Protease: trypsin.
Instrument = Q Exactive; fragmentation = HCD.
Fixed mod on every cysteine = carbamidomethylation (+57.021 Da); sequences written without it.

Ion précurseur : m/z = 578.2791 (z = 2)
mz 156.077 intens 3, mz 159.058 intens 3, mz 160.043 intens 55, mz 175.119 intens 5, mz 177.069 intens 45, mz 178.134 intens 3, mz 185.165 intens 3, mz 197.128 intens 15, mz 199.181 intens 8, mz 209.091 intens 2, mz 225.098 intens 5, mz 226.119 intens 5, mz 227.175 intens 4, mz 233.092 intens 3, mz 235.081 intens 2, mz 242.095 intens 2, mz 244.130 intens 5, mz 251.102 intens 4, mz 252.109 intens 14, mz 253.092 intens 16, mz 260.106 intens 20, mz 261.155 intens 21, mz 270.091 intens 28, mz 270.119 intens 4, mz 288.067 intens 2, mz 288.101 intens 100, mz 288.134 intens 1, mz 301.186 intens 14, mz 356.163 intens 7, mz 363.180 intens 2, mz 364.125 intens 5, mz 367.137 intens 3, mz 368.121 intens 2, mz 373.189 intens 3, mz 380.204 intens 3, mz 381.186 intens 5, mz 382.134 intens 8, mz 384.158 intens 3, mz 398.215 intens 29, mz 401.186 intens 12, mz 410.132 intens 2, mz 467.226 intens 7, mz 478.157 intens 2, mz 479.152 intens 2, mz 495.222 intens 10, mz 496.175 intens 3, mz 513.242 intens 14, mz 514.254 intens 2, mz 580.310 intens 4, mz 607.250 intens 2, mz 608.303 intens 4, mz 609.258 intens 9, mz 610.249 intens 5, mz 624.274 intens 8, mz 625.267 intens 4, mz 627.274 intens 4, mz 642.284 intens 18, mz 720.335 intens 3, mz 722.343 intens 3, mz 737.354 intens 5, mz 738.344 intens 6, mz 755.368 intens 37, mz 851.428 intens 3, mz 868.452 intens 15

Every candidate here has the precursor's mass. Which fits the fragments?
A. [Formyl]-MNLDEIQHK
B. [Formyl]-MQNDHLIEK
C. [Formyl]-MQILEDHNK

[Formyl]-MQILEDHNK, option C. b and y ions matched in the spectrum: 1 for A, 4 for B and 9 for C.

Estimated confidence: 90%
Interpreted peaks:
* 261.155 = y2
* 398.215 = y3
* 513.242 = y4
* 642.284 = y5
* 755.368 = y6
* 868.452 = y7
* 160.043 = b1
* 288.101 = b2
* 401.186 = b3
* 244.130 = y2-NH3
* 380.204 = y3-H2O
* 381.186 = y3-NH3
* 624.274 = y5-H2O
* 737.354 = y6-H2O
* 738.344 = y6-NH3
* 851.428 = y7-NH3
* 270.091 = b2-H2O
* 384.158 = b3-NH3
* 260.106 = a2
* 373.189 = a3
* 199.181 = internal IL-CO
* 225.098 = internal DH-CO
* 227.175 = internal IL
* 252.109 = internal HN
* 253.092 = internal DH
* 364.125 = internal EDH-H2O
* 367.137 = internal DHN
* 382.134 = internal EDH
* 495.222 = internal LEDH
* 496.175 = internal EDHN